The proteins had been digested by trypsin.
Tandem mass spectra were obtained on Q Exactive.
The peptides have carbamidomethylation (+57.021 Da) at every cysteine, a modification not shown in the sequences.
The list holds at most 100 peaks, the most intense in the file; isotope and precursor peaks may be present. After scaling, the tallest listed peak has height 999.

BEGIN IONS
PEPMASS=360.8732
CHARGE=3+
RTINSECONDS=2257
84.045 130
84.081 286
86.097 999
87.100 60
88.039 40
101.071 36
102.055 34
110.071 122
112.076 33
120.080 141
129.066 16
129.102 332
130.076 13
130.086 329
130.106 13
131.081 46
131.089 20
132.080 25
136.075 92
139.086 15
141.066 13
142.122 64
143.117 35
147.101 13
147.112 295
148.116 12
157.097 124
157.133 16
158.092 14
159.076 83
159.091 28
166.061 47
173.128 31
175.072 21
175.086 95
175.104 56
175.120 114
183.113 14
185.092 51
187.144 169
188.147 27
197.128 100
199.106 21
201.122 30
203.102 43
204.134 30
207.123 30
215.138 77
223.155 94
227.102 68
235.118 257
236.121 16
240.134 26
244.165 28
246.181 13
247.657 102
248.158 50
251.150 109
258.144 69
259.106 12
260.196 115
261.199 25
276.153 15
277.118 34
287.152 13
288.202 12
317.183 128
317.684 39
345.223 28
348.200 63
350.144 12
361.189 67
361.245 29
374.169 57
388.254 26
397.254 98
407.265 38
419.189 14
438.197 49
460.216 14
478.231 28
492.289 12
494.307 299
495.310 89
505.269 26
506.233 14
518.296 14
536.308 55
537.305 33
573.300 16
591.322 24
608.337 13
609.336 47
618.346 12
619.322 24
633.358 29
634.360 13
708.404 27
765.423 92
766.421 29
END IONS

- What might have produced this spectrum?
  ITTGVDPHIK [secure, 99%]

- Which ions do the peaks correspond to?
  84.081 is K-NH3 immonium; 86.097 is L/I immonium; 87.100 is L/I immonium iso1; 88.039 is D immonium; 110.071 is H immonium; 129.102 is y1-H2O; 130.086 is y1-NH3; 130.106 is y1-H2O iso1; 131.081 is TG-CO internal; 131.089 is y1-NH3 iso1; 141.066 is TG-H2O internal; 147.112 is y1; 148.116 is y1 iso1; 157.097 is GV internal; 159.076 is TG internal; 185.092 is TT-H2O internal; 187.144 is a2; 188.147 is a2 iso1; 197.128 is b2-H2O; 203.102 is TT internal; 207.123 is PH-CO internal; 215.138 is b2; 223.155 is HI-CO internal; 235.118 is PH internal; 236.121 is PH internal iso1; 240.134 is TGV-H2O internal; 247.657 is y4^2; 248.158 is y4^2 iso1; 251.150 is HI internal; 258.144 is TGV internal; 260.196 is y2; 261.199 is y2 iso1; 348.200 is PHI internal; 350.144 is DPH internal; 397.254 is y3; 494.307 is y4; 495.310 is y4 iso1; 591.322 is y5-H2O; 609.336 is y5; 708.404 is y6; 765.423 is y7; 766.421 is y7 iso1